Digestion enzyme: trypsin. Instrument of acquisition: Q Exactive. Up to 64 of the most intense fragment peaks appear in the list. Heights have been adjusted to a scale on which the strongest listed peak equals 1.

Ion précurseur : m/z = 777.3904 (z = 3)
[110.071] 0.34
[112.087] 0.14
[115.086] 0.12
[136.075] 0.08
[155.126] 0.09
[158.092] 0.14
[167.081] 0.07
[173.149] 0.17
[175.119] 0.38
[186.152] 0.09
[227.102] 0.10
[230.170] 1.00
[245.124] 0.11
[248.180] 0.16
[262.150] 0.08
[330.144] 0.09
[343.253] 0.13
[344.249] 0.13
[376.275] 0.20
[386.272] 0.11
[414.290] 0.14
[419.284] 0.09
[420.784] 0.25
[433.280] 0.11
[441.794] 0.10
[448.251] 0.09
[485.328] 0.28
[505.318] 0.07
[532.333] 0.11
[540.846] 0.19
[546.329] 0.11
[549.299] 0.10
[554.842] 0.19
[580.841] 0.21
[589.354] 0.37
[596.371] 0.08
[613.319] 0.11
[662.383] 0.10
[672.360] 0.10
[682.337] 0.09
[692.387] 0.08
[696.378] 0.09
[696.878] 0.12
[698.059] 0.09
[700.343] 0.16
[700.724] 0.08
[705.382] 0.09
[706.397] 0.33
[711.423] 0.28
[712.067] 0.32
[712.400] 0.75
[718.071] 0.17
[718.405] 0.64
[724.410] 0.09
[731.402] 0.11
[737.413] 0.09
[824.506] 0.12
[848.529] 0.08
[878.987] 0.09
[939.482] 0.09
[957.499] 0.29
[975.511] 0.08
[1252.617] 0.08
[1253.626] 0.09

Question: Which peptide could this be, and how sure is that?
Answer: [+229.1629]-RLGGLRPES[+79.9663]PES[+79.9663]LTSVSR
Certainty: 98%

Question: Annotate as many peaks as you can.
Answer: Imm-R-NH3 at 112.087 | y1-NH3 at 158.092 | y1 at 175.119 | whole tag at 230.170 | y2-NH3 at 245.124 | y2 at 262.150 | b1 at 386.272 | b6-NH3++ at 433.280 | b6++ at 441.794 | y4 at 448.251 | b8-NH3++ at 546.329 | y5 at 549.299 | b8++ at 554.842 | b9-H3PO4++ at 589.354 | b4-NH3 at 596.371 | y6 at 662.383 | y7-H3PO4 at 731.402 | y9-H3PO4 at 957.499

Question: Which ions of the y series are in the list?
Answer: y1, y2, y4, y5 and y6.

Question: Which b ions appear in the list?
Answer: b1, b6 and b8.